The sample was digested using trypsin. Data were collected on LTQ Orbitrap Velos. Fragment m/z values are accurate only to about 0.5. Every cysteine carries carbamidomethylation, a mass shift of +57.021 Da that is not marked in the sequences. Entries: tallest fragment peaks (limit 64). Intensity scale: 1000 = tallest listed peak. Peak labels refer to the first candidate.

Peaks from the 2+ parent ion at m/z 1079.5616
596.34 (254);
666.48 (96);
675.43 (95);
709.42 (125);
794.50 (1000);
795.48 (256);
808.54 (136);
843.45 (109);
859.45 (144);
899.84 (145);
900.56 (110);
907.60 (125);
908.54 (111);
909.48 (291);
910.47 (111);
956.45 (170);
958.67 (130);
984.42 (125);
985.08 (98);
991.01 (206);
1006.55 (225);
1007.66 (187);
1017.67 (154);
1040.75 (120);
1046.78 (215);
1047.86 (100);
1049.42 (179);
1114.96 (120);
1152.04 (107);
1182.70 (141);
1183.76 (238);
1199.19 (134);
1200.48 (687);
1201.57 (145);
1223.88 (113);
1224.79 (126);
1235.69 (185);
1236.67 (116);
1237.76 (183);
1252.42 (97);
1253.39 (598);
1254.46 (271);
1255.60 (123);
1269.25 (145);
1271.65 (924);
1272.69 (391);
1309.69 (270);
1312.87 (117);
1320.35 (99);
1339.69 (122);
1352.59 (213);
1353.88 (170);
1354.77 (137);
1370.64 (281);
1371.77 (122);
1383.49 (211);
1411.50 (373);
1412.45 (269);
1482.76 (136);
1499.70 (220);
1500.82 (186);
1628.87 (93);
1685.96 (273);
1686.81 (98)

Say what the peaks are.
666.48	y5
794.50	y7
795.48	y7 M+1
843.45	y15(2+)
859.45	a8
909.48	y8
910.47	y8 M+1
956.45	y17(2+)
958.67	b9
1200.48	y10
1201.57	y10 M+1
1271.65	y11
1272.69	y11 M+1
1370.64	y12
1371.77	y12 M+1
1482.76	y13-NH3
1499.70	y13
1500.82	y13 M+1
1628.87	y14
1685.96	y15
1686.81	y15 M+1

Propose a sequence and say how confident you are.
VFLLGEEVAQYDGAYKISR
Conf.: almost certain

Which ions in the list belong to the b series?
b9.

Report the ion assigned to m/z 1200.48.
The ion y10 accounts for m/z 1200.48: the last 10 residues (QYDGAYKISR), charge 1+.